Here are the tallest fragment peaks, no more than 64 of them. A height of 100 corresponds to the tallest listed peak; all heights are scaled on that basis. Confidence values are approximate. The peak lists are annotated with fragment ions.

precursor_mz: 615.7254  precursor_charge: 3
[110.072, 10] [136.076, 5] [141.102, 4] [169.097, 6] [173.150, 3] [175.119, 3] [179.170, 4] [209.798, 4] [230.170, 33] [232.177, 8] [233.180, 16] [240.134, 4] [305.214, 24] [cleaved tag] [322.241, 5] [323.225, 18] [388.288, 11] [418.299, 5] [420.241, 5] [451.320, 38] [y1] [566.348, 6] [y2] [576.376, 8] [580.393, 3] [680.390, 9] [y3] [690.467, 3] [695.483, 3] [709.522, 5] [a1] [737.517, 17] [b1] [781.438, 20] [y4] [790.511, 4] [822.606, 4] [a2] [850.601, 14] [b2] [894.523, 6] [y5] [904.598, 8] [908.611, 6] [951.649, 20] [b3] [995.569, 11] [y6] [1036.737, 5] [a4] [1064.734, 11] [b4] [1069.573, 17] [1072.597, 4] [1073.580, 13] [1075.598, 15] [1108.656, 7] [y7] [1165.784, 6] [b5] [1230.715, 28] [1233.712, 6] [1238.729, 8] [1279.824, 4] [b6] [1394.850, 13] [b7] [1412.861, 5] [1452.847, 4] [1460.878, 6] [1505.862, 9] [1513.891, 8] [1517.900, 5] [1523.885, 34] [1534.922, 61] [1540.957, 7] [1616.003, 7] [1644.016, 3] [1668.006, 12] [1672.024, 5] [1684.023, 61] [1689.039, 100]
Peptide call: (+304.21)-K(+304.21)ITITNDK(+304.21), near certain
Mods: a TMTpro tag on the N-terminus, a TMTpro tag on K1 and a TMTpro tag on K8; Theoretical neutral mass: 1844.1553 Da; Precursor mass error: -0.5 ppm; Matched intensity: 27%; Bond coverage: 7 of 7; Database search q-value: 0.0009; Residues whose order the peaks leave open: none

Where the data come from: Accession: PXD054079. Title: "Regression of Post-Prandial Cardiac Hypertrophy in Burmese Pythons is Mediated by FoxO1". Species: Python bivittatus. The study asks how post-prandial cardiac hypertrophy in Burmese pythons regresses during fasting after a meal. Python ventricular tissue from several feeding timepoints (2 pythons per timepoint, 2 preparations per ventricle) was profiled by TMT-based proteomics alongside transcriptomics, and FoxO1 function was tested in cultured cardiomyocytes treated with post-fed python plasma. The peptides result from digestion with trypsin. Mass spectrometer: Q Exactive HF-X. Fragment peaks have been charge-reduced to 1+ wherever their charge could be determined.